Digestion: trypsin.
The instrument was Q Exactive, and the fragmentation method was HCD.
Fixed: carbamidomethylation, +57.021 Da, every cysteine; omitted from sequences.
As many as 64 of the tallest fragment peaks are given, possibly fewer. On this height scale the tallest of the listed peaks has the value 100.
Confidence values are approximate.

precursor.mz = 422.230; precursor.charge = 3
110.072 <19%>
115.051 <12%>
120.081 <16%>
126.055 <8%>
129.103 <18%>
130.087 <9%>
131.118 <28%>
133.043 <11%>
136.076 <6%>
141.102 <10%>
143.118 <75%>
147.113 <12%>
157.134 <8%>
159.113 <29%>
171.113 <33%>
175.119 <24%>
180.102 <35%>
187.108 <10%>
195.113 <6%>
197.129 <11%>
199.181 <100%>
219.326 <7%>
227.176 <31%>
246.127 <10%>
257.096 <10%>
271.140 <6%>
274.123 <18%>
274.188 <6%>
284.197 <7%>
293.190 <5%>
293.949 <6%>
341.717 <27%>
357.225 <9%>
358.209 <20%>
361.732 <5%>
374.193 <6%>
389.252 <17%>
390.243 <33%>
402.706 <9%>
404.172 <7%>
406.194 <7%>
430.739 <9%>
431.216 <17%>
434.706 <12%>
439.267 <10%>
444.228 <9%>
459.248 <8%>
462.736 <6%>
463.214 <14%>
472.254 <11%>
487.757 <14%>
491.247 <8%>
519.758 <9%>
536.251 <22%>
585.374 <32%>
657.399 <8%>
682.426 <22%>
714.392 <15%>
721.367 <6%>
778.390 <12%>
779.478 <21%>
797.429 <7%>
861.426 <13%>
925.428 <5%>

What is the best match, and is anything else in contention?
LLIM[+15.9949]K[+114.0429]DM[+15.9949]VR (confident, 99%)

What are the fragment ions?
199.181 is a2+, 227.176 is b2+, 175.119 is y1+, 536.251 is y4+, 431.216 is y6-CH4SO++, 714.392 is y5-CH4SO+, 487.757 is y7-CH4SO++, 463.214 is y6++, 861.426 is y6-CH4SO+, 778.390 is y5+, 472.254 is y4-CH4SO+, 519.758 is y7++, 357.225 is y3-CH4SO+, 274.188 is y2+, 925.428 is y6+

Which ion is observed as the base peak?
The peak at m/z 199.181 belongs to a2+, i.e. the first 2 residues (LL), charge 1+, minus CO.

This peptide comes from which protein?
BTB/POZ domain-containing protein 7 (BTBD7, Q9P203), residues 651 to 659.